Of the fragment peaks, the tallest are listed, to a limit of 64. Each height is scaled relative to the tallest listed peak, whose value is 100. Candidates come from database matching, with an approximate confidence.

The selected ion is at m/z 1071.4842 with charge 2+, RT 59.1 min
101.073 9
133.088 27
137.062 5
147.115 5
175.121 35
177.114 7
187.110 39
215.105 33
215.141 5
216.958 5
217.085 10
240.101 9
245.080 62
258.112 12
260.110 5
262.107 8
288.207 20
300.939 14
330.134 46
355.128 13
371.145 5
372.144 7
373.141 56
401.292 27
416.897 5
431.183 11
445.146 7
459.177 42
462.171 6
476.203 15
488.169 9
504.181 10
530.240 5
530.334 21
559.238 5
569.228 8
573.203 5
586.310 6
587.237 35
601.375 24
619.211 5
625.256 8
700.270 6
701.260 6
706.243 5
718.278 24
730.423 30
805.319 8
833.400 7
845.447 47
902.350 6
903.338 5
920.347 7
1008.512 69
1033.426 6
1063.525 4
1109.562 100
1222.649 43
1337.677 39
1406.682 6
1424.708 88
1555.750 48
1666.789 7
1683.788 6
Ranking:
1) DVDEQMSDLTYDEAELLR, 90%
Mods: none
Molecular formula: C89H140N22O37S
Matched intensity: 85%
Cleavages seen: 16 of 17
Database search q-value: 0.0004
What each peak is:
| m/z | ion |
|---|---|
| 175.121 | y1+ +R |
| 288.207 | y2+ +L |
| 401.292 | y3+ +L |
| 530.334 | y4+ +E |
| 601.375 | y5+ +A |
| 730.423 | y6+ +E |
| 845.447 | y7+ +D |
| 1008.512 | y8+ +Y |
| 1109.562 | y9+ +T |
| 1222.649 | y10+ +L |
| 1337.677 | y11+ +D |
| 1424.708 | y12+ +S |
| 1555.750 | y13+ +M |
| 215.105 | b2+ +DV |
| 330.134 | b3+ +D |
| 459.177 | b4+ +E |
| 587.237 | b5+ +Q |
| 718.278 | b6+ +M |
| 805.319 | b7+ +S |
| 920.347 | b8+ +D |
| 1033.426 | b9+ +L |
| 1666.789 | y14-NH3+ |
| 833.400 | y14-H2O++ |
| 569.228 | b5-H2O+ |
| 700.270 | b6-H2O+ |
| 701.260 | b6-NH3+ |
| 187.110 | a2+ |
| 431.183 | a4+ |
| 215.141 | internal-LT |
| 217.085 | internal-DE-CO |
| 240.101 | internal-EQ-H2O |
| 245.080 | internal-DE |
| 258.112 | internal-EQ |
| 260.110 | internal-QM |
| 355.128 | internal-DEQ-H2O |
| 373.141 | internal-DEQ |
| 462.171 | internal-QMSD |
| 504.181 | internal-DEQM |
| 101.073 | imm Q |

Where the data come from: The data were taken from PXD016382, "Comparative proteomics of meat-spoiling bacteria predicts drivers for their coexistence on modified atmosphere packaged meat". Sample details: material: bacterial cells; medium: meat simulation medium; time: exponential growth phase. Digestion of the proteins employed trypsin. Acquisition details: instrument Q Exactive HF-X, fragmentation HCD.